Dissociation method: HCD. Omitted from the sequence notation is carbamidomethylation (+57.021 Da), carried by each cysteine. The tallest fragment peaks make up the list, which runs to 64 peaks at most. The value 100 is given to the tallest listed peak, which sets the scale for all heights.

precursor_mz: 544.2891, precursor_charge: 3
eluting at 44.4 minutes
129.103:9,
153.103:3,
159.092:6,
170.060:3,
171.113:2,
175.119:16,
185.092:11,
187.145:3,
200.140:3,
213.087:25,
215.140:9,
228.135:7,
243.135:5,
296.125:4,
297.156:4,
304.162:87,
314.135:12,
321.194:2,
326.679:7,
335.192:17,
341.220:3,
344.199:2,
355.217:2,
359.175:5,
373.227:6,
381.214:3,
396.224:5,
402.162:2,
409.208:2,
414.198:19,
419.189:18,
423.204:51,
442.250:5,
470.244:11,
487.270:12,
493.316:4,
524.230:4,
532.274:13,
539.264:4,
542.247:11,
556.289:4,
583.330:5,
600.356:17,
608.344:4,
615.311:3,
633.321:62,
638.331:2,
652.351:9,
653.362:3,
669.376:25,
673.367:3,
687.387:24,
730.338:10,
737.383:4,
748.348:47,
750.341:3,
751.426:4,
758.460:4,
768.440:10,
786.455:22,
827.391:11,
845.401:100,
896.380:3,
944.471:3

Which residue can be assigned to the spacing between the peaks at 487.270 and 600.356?
Peak-to-peak difference 113.086; matches leucine or isoleucine (L/I), residue mass 113.084.

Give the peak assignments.
  175.119 y1
  304.162 y2
  419.189 y3
  532.274 y4
  633.321 y5
  748.348 y6
  845.401 y7
  423.204 y7++
  944.471 y8
  373.227 b3
  487.270 b4
  600.356 b5
  687.387 b6
  344.199 b6++
  786.455 b7
  402.162 y3-NH3
  615.311 y5-H2O
  730.338 y6-H2O
  827.391 y7-H2O
  414.198 y7-H2O++
  355.217 b3-H2O
  470.244 b4-NH3
  583.330 b5-NH3
  669.376 b6-H2O
  335.192 b6-H2O++
  768.440 b7-H2O
  758.460 a7
  185.092 int. PD-CO
  187.145 int. TI-CO
  200.140 int. IN-CO
  213.087 int. PD
  215.140 int. TI
  228.135 int. IN
  296.125 int. PDT-H2O
  314.135 int. PDT
  341.220 int. INL
  359.175 int. MIN
  542.247 int. PDTID

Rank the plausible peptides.
KMINLSVPDTIDER, 99%

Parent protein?
Plastin-2 (LCP1, P13796), residues 165 to 178; number of other genes with the same peptide: 1.

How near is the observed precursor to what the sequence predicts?
The calculated m/z comes out at 544.2871, for an error of +3.6 ppm.

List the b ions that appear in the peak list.
b3, b4, b5, b6 and b7.